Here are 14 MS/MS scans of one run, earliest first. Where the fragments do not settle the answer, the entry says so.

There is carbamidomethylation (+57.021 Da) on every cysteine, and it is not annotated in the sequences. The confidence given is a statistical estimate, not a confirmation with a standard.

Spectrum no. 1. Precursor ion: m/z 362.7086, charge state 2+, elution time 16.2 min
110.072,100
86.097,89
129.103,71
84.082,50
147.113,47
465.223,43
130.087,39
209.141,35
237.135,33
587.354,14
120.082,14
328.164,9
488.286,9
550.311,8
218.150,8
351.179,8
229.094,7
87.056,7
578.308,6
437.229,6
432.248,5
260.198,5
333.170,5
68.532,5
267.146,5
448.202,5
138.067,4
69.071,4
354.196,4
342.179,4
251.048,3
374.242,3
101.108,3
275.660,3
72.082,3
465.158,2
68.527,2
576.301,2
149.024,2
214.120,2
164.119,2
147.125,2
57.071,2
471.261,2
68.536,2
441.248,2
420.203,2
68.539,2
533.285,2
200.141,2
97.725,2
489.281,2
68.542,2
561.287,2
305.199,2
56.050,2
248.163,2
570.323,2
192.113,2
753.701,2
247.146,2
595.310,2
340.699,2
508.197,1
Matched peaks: none made
Best match: unassigned
Measured neutral mass: 723.403 Da

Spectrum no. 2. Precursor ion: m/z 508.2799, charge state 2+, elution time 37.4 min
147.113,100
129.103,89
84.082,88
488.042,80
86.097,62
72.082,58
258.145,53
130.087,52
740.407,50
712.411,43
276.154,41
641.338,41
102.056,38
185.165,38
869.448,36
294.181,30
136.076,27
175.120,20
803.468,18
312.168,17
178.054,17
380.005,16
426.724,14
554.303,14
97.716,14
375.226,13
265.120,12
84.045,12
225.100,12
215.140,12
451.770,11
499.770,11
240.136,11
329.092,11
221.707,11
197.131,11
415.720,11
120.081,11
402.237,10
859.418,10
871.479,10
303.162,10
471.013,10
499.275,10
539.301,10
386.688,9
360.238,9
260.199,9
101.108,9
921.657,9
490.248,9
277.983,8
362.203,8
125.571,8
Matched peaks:
  72.082 imm V
  84.045 imm E-H2O
  84.082 imm K-NH3
  101.108 imm K
  102.056 imm E
  129.103 y1-H2O
  130.087 y1-NH3
  147.113 y1
  258.145 y2-H2O
  276.154 y2
  312.168 b7-H2O²⁺
  375.226 y3
  499.275 parent-H2O²⁺
  499.770 parent-NH3²⁺
  554.303 b6
  641.338 b7
  712.411 a8
  740.407 b8
  869.448 b9
Best match: RGVGPSSVEK (confidence 75%)
Measured neutral mass: 1014.545 Da

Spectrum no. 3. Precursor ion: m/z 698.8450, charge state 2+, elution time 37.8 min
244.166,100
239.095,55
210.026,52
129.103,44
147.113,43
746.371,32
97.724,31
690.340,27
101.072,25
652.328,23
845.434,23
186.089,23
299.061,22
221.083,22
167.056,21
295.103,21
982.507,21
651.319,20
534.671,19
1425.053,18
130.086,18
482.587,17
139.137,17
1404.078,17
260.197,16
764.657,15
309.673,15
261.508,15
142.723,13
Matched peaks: none made
Best match: unidentified
Measured neutral mass: 1395.675 Da

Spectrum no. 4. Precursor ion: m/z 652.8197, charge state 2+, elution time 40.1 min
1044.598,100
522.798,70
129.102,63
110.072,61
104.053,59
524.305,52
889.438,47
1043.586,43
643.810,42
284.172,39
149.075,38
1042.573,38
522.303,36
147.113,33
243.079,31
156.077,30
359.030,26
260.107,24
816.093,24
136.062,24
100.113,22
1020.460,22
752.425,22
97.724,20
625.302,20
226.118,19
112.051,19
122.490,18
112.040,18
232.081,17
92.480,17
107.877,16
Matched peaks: none made
Best match: no peptide assigned
Measured neutral mass: 1303.625 Da

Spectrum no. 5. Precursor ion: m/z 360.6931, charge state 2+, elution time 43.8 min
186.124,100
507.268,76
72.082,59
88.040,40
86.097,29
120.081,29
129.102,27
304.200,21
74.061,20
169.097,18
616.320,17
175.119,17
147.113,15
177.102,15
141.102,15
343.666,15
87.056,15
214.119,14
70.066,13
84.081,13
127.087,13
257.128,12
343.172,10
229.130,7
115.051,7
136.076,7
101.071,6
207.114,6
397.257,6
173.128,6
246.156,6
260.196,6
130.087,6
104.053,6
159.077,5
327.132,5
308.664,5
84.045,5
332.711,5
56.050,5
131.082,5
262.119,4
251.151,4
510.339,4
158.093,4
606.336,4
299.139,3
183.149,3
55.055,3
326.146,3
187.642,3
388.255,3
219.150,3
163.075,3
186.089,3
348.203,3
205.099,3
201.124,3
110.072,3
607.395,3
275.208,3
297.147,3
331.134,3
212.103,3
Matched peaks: none made
Best match: unassigned
Measured neutral mass: 719.372 Da

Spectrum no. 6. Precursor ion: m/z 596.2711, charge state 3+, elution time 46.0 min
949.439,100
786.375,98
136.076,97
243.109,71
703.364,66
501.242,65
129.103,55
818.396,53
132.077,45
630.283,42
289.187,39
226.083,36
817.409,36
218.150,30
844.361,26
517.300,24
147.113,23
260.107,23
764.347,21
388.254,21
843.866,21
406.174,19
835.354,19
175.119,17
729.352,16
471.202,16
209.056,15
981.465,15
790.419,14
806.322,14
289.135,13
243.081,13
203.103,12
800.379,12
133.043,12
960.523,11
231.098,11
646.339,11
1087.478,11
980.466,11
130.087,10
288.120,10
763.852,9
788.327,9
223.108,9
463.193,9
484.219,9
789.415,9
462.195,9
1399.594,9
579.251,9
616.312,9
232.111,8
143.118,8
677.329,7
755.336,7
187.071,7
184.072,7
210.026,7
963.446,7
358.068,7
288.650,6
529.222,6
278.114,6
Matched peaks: none made
Best match: not identified
Measured neutral mass: 1785.791 Da
Part of the spectrum fits: VCKNCGSYNGEEVAAK (3+), giving y1 147.113, y2 218.150, b2 260.107, y3 289.187, y4 388.254, y5 517.300, y6 646.339, y7 703.364, y8 817.409, y9 980.466

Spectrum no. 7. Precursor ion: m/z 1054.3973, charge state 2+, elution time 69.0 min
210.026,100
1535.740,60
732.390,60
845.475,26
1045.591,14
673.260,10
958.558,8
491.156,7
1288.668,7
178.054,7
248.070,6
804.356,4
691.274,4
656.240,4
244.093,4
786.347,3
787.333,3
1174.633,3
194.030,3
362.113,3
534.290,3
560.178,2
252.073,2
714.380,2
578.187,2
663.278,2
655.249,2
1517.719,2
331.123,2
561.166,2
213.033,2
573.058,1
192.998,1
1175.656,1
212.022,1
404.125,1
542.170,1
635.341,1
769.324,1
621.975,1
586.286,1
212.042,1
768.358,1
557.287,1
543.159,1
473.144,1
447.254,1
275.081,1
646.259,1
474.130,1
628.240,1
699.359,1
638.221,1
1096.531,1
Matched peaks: none made
Best match: unknown
Measured neutral mass: 2106.780 Da

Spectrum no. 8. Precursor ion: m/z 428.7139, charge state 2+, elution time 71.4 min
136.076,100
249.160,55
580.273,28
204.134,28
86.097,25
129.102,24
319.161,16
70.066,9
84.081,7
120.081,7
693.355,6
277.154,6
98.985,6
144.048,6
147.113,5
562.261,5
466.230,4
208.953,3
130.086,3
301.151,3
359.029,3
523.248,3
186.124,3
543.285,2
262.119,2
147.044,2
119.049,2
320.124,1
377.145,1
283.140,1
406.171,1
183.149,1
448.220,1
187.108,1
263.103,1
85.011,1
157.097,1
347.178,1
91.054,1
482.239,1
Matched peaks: none made
Best match: no confident match
Measured neutral mass: 855.413 Da

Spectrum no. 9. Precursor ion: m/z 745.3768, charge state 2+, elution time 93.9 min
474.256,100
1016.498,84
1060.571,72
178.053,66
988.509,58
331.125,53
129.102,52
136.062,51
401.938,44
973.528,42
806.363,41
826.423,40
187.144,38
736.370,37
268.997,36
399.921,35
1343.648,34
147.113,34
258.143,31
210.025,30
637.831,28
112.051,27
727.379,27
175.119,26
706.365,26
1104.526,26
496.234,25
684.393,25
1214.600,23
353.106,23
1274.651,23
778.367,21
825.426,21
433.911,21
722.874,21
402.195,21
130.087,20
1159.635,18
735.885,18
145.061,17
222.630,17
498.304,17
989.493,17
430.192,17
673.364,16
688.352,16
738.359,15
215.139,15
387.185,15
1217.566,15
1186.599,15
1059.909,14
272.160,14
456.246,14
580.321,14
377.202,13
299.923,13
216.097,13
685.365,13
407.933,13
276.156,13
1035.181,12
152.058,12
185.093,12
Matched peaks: none made
Best match: no confident match
Measured neutral mass: 1488.739 Da

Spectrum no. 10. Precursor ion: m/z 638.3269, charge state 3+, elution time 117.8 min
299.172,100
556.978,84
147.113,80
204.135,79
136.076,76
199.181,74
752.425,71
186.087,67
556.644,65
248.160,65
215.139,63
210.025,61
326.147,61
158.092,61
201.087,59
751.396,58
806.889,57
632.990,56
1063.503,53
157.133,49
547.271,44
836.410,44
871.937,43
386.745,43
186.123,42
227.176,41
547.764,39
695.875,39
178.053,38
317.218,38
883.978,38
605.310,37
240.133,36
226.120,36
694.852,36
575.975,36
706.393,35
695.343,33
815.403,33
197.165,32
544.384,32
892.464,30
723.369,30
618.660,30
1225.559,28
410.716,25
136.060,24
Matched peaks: none made
Best match: no peptide assigned
Measured neutral mass: 1911.959 Da

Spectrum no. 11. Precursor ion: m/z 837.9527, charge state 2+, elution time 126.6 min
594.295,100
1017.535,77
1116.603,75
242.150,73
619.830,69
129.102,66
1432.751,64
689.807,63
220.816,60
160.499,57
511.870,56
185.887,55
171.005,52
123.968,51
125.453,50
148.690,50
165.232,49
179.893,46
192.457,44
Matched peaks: none made
Best match: no peptide assigned
Measured neutral mass: 1673.891 Da

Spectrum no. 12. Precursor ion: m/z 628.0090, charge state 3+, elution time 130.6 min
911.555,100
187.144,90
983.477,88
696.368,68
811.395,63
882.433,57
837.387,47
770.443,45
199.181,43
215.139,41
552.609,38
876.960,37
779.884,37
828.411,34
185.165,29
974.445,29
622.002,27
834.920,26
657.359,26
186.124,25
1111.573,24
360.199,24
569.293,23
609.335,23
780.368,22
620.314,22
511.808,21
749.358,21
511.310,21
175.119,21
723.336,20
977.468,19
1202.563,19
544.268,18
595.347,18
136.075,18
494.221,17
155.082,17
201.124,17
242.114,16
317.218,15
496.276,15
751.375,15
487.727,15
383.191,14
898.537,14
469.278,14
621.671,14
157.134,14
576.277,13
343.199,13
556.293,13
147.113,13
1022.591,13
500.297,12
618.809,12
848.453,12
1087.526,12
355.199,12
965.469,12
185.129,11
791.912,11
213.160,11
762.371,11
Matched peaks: none made
Best match: unassigned
Measured neutral mass: 1881.005 Da
Part of the spectrum fits: KGLADTALKTADSGYLTR (3+), giving y1 175.119, b2 186.124, y5 609.335, b7 657.359, y6 696.368, b8 770.443, y7 811.395, y8 882.433, b9 898.537, y9 983.477, y10 1111.573

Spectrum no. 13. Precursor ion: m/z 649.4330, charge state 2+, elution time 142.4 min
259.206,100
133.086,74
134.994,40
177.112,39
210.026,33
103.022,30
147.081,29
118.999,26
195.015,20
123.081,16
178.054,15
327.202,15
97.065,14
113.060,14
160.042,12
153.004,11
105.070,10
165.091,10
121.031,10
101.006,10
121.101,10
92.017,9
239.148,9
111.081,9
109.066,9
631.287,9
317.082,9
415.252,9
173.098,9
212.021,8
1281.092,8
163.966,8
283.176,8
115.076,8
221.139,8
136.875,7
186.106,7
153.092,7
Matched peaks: none made
Best match: not identified
Measured neutral mass: 1296.851 Da

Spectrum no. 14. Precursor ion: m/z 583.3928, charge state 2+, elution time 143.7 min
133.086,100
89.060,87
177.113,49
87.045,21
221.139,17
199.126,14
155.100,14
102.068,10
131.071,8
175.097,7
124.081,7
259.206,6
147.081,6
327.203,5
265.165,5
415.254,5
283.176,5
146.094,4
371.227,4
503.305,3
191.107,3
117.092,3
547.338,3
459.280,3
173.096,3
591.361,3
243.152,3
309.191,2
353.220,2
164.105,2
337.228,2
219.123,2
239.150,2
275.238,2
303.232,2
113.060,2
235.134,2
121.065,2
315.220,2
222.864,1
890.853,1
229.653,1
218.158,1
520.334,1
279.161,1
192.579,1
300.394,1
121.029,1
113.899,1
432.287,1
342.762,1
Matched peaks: none made
Best match: unknown
Measured neutral mass: 1164.771 Da

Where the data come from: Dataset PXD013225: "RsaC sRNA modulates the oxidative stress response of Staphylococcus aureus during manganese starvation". Sample source (organism): Staphylococcus aureus. Cytoplasmic protein extracts from cells grown 6 h, trypsin digestion, label-free spectral count nanoLC-MS/MS (TripleTOF 5600 or Q Exactive), in triplicate. Recorded for this sample: material: cytoplasmic proteins; method: label-free nanoLC-MS/MS. Cleavage enzyme: trypsin.